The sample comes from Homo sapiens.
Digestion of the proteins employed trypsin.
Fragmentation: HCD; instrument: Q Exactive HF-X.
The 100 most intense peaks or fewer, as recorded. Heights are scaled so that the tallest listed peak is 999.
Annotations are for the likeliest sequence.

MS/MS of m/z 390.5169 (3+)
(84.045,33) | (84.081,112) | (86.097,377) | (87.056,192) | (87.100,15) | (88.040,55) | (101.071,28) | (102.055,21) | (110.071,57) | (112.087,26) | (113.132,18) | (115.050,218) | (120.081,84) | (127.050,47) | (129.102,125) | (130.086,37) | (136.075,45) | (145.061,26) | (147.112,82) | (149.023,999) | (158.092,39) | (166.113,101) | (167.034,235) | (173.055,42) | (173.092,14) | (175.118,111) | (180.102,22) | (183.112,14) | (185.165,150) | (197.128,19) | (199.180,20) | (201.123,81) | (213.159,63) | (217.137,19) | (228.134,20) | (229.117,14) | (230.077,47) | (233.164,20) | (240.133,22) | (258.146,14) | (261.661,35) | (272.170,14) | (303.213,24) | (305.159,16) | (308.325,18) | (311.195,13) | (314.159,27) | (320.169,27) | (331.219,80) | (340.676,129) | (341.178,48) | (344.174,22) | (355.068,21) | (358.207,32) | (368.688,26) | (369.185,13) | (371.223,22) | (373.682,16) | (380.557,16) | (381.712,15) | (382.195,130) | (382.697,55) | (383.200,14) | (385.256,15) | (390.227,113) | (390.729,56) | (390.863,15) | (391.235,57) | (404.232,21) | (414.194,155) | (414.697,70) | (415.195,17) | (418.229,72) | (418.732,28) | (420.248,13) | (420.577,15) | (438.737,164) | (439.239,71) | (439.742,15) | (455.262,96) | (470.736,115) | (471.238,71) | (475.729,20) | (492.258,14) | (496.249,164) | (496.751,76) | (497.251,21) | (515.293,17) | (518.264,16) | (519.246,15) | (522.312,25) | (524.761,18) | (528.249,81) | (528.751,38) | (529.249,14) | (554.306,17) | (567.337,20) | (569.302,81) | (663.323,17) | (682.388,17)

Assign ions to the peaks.
86.097  L/I immonium
87.056  a2
87.100  L/I immonium M+1
88.040  D immonium
112.087  R-NH3 immonium
115.050  b2
136.075  Y immonium
158.092  y1-NH3
166.113  y2++
175.118  y1
230.077  b3
305.159  y4++
314.159  y7+++
331.219  y2
340.676  y5++
341.178  y5++ M+1
369.185  p-CH4SO+++
382.195  y6-CH4SO++
382.697  y6-CH4SO++ M+1
383.200  y6-CH4SO++ M+2
414.194  y6++
414.697  y6++ M+1
415.195  y6++ M+2
438.737  y7-CH4SO++
439.239  y7-CH4SO++ M+1
439.742  y7-CH4SO++ M+2
470.736  y7++
471.238  y7++ M+1
496.249  y8-CH4SO++
496.751  y8-CH4SO++ M+1
497.251  y8-CH4SO++ M+2
519.246  y8-H2O++
528.249  y8++
528.751  y8++ M+1
529.249  y8++ M+2
663.323  y5-NH3

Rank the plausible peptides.
GGDLM(ox)AYDRR (99%)